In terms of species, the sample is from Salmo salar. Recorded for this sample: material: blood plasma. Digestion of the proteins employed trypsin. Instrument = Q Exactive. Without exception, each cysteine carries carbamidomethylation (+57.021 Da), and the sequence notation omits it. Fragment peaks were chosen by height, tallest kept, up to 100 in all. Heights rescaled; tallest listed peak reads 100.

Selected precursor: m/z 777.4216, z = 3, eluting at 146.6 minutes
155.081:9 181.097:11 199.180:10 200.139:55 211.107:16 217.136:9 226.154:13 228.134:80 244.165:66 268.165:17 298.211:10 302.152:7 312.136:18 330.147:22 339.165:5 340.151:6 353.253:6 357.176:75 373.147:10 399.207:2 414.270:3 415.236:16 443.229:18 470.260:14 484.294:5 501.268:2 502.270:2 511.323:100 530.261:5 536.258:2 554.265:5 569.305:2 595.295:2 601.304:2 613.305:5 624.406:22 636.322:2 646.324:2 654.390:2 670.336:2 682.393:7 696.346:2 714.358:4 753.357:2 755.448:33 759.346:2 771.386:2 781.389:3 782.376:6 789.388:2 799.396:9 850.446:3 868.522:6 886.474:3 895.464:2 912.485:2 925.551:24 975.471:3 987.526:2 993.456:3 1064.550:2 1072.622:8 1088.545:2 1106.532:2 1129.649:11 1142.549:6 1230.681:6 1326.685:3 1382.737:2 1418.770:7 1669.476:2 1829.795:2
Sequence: NLEIPTMISTTGFGIMLPGLPK
Reliability: 0.99
PTMs: none
Elemental formula: C106H176N24O30S2
Calculated mass: 2329.2426 Da
Intensity explained: 83%
Cleavages seen: 15 of 21
Protein: Apolipoprotein B-100 (apoba, A0A1S3SQ44)
Order not shown by the fragments: N1-L2, P5-M7, S9-T10, G19-L20, P21-K22
Annotated peaks: 155.081 = int PG, 200.139 = a2, 211.107 = b2-NH3, 226.154 = y2-H2O, 228.134 = b2, 244.165 = y2, 268.165 = int LPG, 302.152 = int GIM, 312.136 = int PTM-H2O, 330.147 = int PTM, 339.165 = b3-H2O, 340.151 = b3-NH3, 357.176 = b3, 399.207 = int MLPG, 414.270 = y4, 415.236 = int GIML, 443.229 = int IPTM, 470.260 = b4, 511.323 = y5, 530.261 = int PTMIS, 624.406 = y6, 755.448 = y7, 781.389 = b7-H2O, 782.376 = b7-NH3, 799.396 = b7, 868.522 = y8, 895.464 = b8-NH3, 912.485 = b8, 925.551 = y9, 1072.622 = y10, 1129.649 = y11, 1230.681 = y12, 1418.770 = y14